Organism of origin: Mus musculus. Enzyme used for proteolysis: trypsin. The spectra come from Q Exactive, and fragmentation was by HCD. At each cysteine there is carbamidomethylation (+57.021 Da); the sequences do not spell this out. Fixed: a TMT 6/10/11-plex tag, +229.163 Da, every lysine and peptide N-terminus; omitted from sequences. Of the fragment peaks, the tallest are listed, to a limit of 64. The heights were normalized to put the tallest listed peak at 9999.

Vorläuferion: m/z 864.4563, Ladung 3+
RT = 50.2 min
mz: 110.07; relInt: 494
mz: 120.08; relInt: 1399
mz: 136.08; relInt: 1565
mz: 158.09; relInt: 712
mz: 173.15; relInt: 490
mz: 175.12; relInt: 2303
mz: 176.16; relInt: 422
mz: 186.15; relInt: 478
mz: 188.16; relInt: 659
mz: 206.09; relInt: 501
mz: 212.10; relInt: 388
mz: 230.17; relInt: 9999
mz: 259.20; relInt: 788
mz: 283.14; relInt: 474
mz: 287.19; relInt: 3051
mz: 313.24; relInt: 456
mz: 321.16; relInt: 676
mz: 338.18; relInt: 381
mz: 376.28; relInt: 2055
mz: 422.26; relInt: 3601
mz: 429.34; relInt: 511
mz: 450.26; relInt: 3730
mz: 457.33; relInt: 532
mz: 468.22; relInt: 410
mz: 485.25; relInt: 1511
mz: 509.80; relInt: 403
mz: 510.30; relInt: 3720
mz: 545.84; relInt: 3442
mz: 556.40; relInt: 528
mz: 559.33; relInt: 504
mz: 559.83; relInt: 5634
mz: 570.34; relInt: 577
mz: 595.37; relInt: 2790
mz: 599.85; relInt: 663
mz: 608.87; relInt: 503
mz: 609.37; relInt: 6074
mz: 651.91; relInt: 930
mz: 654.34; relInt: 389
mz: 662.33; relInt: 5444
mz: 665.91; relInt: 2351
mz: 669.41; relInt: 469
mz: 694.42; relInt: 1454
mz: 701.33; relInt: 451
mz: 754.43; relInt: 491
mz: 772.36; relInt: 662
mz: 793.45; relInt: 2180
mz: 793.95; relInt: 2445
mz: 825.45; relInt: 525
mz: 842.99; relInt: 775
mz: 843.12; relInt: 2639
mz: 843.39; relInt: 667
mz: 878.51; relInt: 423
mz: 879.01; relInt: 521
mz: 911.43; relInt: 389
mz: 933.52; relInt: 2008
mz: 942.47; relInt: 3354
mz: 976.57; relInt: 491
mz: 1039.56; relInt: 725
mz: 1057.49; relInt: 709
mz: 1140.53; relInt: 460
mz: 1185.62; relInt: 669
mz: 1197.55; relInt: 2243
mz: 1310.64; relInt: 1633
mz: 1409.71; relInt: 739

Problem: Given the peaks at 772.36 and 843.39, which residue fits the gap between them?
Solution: The spacing comes out at 71.03. That corresponds to alanine (A), residue mass 71.04.

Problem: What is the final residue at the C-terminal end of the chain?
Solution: Residue: arginine (R).

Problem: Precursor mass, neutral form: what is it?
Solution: Taking the proton mass 1.00728 off the m/z and then multiplying by 3 gives 2590.347 Da.

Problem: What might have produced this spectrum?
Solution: GYPDKVVIGM(ox)DVAASEFYR [very strong, 99%]

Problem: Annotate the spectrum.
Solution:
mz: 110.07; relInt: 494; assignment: ?
mz: 120.08; relInt: 1399; assignment: imm F
mz: 136.08; relInt: 1565; assignment: imm Y
mz: 158.09; relInt: 712; assignment: y1-NH3
mz: 173.15; relInt: 490; assignment: ?
mz: 175.12; relInt: 2303; assignment: y1
mz: 176.16; relInt: 422; assignment: ?
mz: 186.15; relInt: 478; assignment: ?
mz: 188.16; relInt: 659; assignment: ?
mz: 206.09; relInt: 501; assignment: ?
mz: 212.10; relInt: 388; assignment: ?
mz: 230.17; relInt: 9999; assignment: cleaved tag
mz: 259.20; relInt: 788; assignment: a1
mz: 283.14; relInt: 474; assignment: ?
mz: 287.19; relInt: 3051; assignment: b1
mz: 313.24; relInt: 456; assignment: ?
mz: 321.16; relInt: 676; assignment: y2-NH3
mz: 338.18; relInt: 381; assignment: y2
mz: 376.28; relInt: 2055; assignment: ?
mz: 422.26; relInt: 3601; assignment: a2
mz: 429.34; relInt: 511; assignment: internal-KV-CO
mz: 450.26; relInt: 3730; assignment: b2
mz: 457.33; relInt: 532; assignment: internal-KV
mz: 468.22; relInt: 410; assignment: y3-NH3
mz: 485.25; relInt: 1511; assignment: y3
mz: 509.80; relInt: 403; assignment: ?
mz: 510.30; relInt: 3720; assignment: b5++
mz: 545.84; relInt: 3442; assignment: ?
mz: 556.40; relInt: 528; assignment: internal-KVV
mz: 559.33; relInt: 504; assignment: ?
mz: 559.83; relInt: 5634; assignment: b6++
mz: 570.34; relInt: 577; assignment: internal-PDK
mz: 595.37; relInt: 2790; assignment: ?
mz: 599.85; relInt: 663; assignment: ?
mz: 608.87; relInt: 503; assignment: ?
mz: 609.37; relInt: 6074; assignment: b7++
mz: 651.91; relInt: 930; assignment: ?
mz: 654.34; relInt: 389; assignment: ?
mz: 662.33; relInt: 5444; assignment: b4
mz: 665.91; relInt: 2351; assignment: b8++
mz: 669.41; relInt: 469; assignment: internal-PDKV
mz: 694.42; relInt: 1454; assignment: b9++
mz: 701.33; relInt: 451; assignment: y5
mz: 754.43; relInt: 491; assignment: ?
mz: 772.36; relInt: 662; assignment: y6
mz: 793.45; relInt: 2180; assignment: ?
mz: 793.95; relInt: 2445; assignment: ?
mz: 825.45; relInt: 525; assignment: b11++
mz: 842.99; relInt: 775; assignment: ?
mz: 843.12; relInt: 2639; assignment: parent-CH4SO+++
mz: 843.39; relInt: 667; assignment: y7
mz: 878.51; relInt: 423; assignment: ?
mz: 879.01; relInt: 521; assignment: ?
mz: 911.43; relInt: 389; assignment: ?
mz: 933.52; relInt: 2008; assignment: ?
mz: 942.47; relInt: 3354; assignment: y8
mz: 976.57; relInt: 491; assignment: ?
mz: 1039.56; relInt: 725; assignment: ?
mz: 1057.49; relInt: 709; assignment: y9
mz: 1140.53; relInt: 460; assignment: y10-CH4SO
mz: 1185.62; relInt: 669; assignment: ?
mz: 1197.55; relInt: 2243; assignment: y11-CH4SO
mz: 1310.64; relInt: 1633; assignment: y12-CH4SO
mz: 1409.71; relInt: 739; assignment: y13-CH4SO